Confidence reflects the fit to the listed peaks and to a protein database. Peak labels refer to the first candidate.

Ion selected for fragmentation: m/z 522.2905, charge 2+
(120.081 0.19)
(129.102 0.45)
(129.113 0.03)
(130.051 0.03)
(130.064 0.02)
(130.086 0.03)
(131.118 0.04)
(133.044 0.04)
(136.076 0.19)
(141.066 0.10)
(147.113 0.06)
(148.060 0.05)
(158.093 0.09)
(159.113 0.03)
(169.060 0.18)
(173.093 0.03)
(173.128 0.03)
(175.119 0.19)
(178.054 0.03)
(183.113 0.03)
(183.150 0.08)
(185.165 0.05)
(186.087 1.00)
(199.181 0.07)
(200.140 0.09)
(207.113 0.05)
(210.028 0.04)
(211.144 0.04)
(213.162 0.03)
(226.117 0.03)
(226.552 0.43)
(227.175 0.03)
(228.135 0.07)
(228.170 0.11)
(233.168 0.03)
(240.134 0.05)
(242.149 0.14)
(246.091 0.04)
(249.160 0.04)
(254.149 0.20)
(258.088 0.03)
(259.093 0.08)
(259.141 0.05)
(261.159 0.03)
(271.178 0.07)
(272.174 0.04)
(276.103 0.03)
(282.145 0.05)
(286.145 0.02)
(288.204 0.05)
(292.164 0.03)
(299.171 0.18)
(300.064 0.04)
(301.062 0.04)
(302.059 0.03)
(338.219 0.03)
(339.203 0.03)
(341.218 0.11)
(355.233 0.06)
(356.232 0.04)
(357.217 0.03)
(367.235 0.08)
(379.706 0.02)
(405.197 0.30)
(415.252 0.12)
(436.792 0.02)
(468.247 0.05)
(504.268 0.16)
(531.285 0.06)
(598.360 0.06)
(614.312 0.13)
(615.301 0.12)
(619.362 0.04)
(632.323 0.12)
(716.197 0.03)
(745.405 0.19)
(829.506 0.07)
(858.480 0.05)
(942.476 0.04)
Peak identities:
- y1-H2O, 130.051
- y1, 148.060
- a2, 158.093
- b2-NH3, 169.060
- b2, 186.087
- y2-H2O, 259.093
- a3, 271.178
- b3-NH3, 282.145
- b3, 299.171
- int(NIL), 341.218
- int(ILQ), 355.233
- int(QVK), 356.232
- y3, 405.197
- y4, 504.268
- y5-H2O, 614.312
- y5-NH3, 615.301
- y5, 632.323
- y6, 745.405
Proposed sequence: ANILQVKEE
Estimated probability: 99%
Mods: none
Formula: C45H78N12O16
Monoisotopic mass: 1042.5659 Da
Share of listed intensity explained: 41%
Bond coverage: 6 of 8
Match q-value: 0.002
From protein: ABC transporter permease (CBS1_10005, A0ABX5QUZ5)
Residues: 180-188
Specificity: one end was not made by the enzyme
Order not fixed by the main ion series: A1-N2, K7-E8

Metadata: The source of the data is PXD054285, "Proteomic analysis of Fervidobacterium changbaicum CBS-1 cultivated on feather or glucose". Sample source (organism): Fervidobacterium changbaicum. Sample details: strain: CBS-1; genome: CP026721. enzyme=trypsin. The peptides were measured on Orbitrap Exploris 480.